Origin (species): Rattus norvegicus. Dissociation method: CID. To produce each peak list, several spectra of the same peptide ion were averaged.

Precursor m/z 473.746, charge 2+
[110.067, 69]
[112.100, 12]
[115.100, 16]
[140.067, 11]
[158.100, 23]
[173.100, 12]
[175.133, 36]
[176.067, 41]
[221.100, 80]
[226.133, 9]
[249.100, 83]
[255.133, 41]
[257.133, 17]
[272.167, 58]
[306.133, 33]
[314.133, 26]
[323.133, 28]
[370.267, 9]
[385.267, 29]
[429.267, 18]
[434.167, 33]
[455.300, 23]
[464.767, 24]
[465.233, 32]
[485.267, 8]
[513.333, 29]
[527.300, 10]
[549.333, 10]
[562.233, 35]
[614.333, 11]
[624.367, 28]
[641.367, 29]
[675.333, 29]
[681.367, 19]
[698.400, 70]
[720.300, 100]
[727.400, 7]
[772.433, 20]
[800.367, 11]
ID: Q(pyro)HGQQLPR
Confidence: 99%
Modifications: cyclisation to pyroglutamate on Q1
Theoretical neutral mass: 945.4781 Da
Share of listed intensity explained: 50%
Bond coverage: 5 of 7
Protein's organism: Rattus norvegicus
Order not fixed by the main ion series: Q1-H2, P7-R8
Ions assigned: 221.100 is a2; 249.100 is b2; 272.167 is y2; 306.133 is b3; 385.267 is y3; 434.167 is b4; 465.233 is p-NH3++; 513.333 is y4; 562.233 is b5; 624.367 is y5-NH3; 641.367 is y5; 675.333 is b6; 681.367 is y6-NH3; 698.400 is y6